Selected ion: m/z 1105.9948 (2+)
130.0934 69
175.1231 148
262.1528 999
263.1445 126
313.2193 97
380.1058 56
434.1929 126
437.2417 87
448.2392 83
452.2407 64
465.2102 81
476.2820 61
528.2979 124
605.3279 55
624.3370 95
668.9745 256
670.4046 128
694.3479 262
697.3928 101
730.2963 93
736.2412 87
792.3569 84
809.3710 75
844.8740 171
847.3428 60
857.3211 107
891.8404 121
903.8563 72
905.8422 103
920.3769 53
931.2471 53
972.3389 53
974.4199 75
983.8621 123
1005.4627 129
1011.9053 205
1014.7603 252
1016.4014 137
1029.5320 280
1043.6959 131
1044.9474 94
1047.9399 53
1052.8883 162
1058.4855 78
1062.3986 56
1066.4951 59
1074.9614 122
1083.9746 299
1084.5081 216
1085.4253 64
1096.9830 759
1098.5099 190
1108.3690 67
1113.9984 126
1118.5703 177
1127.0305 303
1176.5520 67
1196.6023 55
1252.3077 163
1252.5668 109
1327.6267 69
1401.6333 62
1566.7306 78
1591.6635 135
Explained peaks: {"262.1528": "y2 +SR", "434.1929": "y4 +GD", "694.3479": "y6 +FI", "809.3710": "y7 +D", "605.3279": "b6", "1016.4014": "b9 +E(ca)ED", "792.3569": "y7-NH3", "1096.9830": "parent-H2O(2+)"}
Ranked matches: {"GILGYTEEDVVSTDFIGDSR with a calcium ion in place of two protons (+37.947 Da); the site is not settled": "40%"}
Precursor neutral mass: 2209.975 Da

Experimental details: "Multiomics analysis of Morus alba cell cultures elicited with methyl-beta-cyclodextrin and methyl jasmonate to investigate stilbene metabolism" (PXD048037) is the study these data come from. The sample material stems from Morus alba. The sample: material: suspension culture cells; extract: total protein, phenol extraction, tryptic digest; treatment: control (unelicited); time: 72 h. Digestion enzyme: trypsin. The fragmentation method was CID, and the measurements were made on 6550 iFunnel Q-TOF LC/MS.